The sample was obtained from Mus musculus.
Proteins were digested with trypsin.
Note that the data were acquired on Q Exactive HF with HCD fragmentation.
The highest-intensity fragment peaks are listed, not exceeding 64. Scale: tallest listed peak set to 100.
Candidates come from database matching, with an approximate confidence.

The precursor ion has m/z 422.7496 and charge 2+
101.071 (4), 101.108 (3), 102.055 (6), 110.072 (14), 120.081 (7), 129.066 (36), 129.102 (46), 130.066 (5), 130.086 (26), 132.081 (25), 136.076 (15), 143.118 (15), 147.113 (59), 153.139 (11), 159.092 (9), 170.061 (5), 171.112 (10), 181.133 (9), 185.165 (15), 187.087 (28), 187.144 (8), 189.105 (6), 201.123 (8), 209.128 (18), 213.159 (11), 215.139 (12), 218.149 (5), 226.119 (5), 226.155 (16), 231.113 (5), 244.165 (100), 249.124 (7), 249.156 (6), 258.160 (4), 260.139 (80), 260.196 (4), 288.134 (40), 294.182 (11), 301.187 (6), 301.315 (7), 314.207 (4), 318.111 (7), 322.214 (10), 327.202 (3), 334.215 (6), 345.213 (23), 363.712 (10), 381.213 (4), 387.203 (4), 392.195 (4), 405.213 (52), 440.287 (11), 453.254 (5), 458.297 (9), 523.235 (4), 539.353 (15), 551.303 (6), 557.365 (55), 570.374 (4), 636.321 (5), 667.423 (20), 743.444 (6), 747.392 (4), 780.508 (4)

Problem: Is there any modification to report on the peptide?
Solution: Modifications to report: none.

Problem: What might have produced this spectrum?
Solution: TWVLTPK
Confidence: 99%

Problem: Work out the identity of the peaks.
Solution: 101.108 imm K | 129.102 y1-H2O | 130.086 y1-NH3 | 147.113 y1 | 159.092 imm W | 185.165 internal-VL-CO | 187.144 internal-LT-CO | 213.159 internal-VL | 215.139 internal-LT | 226.155 y2-H2O | 244.165 y2 | 260.139 a2 | 288.134 b2 | 314.207 internal-VLT | 327.202 y3-H2O | 345.213 y3 | 363.712 y6-NH3²⁺ | 387.203 b3 | 440.287 y4-H2O | 458.297 y4 | 539.353 y5-H2O | 557.365 y5 | 743.444 y6

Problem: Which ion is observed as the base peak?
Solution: The ion y2 gives the peak at m/z 244.165; it corresponds to the last 2 residues (PK), charge 1+.

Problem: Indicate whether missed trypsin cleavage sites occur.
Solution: No, none.